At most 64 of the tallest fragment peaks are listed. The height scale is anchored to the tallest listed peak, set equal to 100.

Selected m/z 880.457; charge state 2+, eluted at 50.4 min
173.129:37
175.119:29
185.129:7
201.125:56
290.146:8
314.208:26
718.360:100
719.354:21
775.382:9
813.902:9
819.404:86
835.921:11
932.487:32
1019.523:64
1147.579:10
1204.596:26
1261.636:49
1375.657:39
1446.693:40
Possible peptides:
1. SIIANGGQSITPSMIDR 0.99
Formula: C73H126N22O26S
Share of listed intensity explained: 93%
Bond coverage: 12 of 16
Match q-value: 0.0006
Measured neutral mass: 1758.899 Da
Peptide ends: one end was not made by the enzyme
Residues the ladder does not order: S1-I2, P12-I15
Assigned peaks:
| m/z | ion |
|---|---|
| 173.13 | a2 |
| 175.12 | y1 |
| 185.13 | internal IA |
| 201.13 | b2 |
| 290.15 | y2 |
| 314.21 | b3 |
| 718.36 | y6 |
| 819.40 | y7 |
| 932.49 | y8 |
| 1019.52 | y9 |
| 1147.58 | y10 |
| 1204.60 | y11 |
| 1261.64 | y12 |
| 1375.66 | y13 |
| 1446.69 | y14 |

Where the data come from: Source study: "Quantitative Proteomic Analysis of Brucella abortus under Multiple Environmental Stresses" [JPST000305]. The sample comes from Brucella abortus. Experimental condition: strain: 104-M; material: cells. Cleaved with trypsin. Analysis was carried out on Q Exactive.